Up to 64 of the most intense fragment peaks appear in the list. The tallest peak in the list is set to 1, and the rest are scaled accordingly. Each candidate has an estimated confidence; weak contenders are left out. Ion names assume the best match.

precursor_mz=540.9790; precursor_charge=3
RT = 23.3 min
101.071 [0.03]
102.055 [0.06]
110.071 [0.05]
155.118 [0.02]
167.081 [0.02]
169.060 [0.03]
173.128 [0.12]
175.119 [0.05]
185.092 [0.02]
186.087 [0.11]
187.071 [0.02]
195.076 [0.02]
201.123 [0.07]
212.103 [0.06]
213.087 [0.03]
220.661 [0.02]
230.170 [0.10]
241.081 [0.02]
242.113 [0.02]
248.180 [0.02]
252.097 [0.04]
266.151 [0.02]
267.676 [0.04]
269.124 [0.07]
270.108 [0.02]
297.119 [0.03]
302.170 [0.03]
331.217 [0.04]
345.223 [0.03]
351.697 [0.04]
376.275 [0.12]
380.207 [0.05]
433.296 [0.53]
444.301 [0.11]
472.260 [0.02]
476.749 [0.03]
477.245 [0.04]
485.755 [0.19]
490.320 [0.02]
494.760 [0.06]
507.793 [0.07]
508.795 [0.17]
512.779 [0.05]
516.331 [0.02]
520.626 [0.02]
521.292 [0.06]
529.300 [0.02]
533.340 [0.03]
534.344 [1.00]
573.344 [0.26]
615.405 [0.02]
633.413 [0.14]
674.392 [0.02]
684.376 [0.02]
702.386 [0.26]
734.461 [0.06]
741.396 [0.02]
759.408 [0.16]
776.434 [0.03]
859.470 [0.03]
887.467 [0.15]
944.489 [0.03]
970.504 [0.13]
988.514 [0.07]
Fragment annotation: {"imm Q": 101.071, "imm E": 102.055, "int(EG-H2O)": 169.060, "int(TV-CO)": 173.128, "int(GQ)": 186.087, "int(EG)": 187.071, "int(TV)": 201.123, "intact tag": 230.170, "y3++": 267.676, "int(TVT)": 302.170, "b1": 331.217, "y1": 376.275, "y2": 433.296, "b2": 444.301, "y3-H2O": 516.331, "y3": 534.344, "b3": 573.344, "y4-H2O": 615.405, "y4": 633.413, "a4": 674.392, "b4-H2O": 684.376, "b4": 702.386, "y5": 734.461, "b5-H2O": 741.396, "b5": 759.408, "a6": 859.470, "b6": 887.467, "b7-H2O": 970.504, "b7": 988.514}
Best match: (+229.16)-TLEEGQTVTGK(+229.16)
Confidence: 99%
Modified residues: a TMT 6/10/11-plex tag on the N-terminus and a TMT 6/10/11-plex tag on K11; Elemental formula: C64[13C]8H123N15[15N]2O24; Calculated mass: 1619.9136 Da; Share of listed intensity explained: 72%; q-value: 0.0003; Taxon: Oceanidesulfovibrio marinus; Measured neutral mass: 1619.915 Da

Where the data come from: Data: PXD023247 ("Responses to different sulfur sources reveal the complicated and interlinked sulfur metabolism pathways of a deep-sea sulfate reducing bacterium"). organism=Oceanidesulfovibrio marinus. The sample: run type: fraction series; strain: CS1; material: cells. The peptides come from proteins digested with trypsin. The fragmentation method was HCD, and the measurements were made on Q Exactive Plus.